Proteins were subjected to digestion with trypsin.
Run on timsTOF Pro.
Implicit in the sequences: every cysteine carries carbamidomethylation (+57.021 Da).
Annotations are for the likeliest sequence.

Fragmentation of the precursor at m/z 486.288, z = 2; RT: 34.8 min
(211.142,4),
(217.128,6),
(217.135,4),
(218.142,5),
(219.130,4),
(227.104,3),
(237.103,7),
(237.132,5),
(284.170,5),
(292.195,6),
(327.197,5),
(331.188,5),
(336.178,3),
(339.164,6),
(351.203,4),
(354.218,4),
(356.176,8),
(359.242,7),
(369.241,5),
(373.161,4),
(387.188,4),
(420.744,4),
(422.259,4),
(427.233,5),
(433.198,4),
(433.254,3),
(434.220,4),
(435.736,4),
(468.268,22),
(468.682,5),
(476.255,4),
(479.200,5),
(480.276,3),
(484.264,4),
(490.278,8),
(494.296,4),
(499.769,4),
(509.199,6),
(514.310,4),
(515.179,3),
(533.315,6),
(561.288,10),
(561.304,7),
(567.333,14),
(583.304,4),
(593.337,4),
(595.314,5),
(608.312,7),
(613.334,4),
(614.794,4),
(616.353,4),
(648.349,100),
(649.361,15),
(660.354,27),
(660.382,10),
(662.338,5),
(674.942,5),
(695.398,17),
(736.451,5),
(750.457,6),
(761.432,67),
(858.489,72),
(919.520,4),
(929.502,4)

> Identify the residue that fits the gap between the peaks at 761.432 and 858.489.
Taking the difference yields 97.057, in agreement with proline (P), residue mass 97.053.

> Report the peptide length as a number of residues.
It contains 9 residues.

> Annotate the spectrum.
359.242 [y3 +IAR] | 490.278 [y4 +M] | 648.349 [y6 +GT] | 761.432 [y7 +L] | 858.489 [y8 +P] | 211.142 [b2 +IP] | 613.334 [b6] | 237.132 [y4-NH3++] | 420.744 [y8-H2O++]

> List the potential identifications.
{"IPLGTMIAR": "99%"}

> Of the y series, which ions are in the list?
y3, y4, y6, y7 and y8.

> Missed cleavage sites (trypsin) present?
Zero missed sites.